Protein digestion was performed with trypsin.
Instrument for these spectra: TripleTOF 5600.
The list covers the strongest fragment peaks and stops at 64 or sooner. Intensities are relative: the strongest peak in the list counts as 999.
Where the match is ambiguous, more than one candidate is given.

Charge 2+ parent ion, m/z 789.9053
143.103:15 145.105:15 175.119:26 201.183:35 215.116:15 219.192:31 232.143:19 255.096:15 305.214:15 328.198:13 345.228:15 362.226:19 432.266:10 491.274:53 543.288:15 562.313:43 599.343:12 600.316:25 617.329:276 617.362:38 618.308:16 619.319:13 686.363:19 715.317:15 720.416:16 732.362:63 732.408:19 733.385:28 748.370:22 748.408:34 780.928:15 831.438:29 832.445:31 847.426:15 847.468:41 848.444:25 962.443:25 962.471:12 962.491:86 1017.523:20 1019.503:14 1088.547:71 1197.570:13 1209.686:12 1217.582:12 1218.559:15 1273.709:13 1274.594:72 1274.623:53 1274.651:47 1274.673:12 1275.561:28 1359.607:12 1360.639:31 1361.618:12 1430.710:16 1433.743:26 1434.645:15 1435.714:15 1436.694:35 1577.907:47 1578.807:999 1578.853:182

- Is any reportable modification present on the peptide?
  Yes. What should be reported: an iTRAQ 8-plex tag on the N-terminus and deamidation on N6.

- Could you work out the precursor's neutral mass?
  Neutral mass = 2 × (m/z − 1.00728) = 1577.796 Da.

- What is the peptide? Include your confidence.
  (+304.21)-GEAWVN(+0.98)GQSIGR - 0.99

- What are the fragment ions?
  617.329: y6 | 962.491: b6 | 1088.547: y10 | 732.362: y7 | 491.274: b2 | 562.313: b3 | 847.468: b5 | 748.408: b4 | 832.445: y8 M+1 | 831.438: y8 | 175.119: y1 | 600.316: y6-17 | 1017.523: y9 | 232.143: y2 | 215.116: y2-17 | 305.214: cleaved tag | 345.228: y3 | 543.288: y5-17 | 1019.503: b7 | 328.198: y3-17 | 1217.582: y11

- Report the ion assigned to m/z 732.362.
  Ion y7 is the peak at m/z 732.362: the last 7 residues (NGQSIGR), charge 1+.

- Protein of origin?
  Beta-galactosidase (Ahy_A03g016863, A0A445E4I7), residues 648 to 659; it is shared, with other genes numbering 5.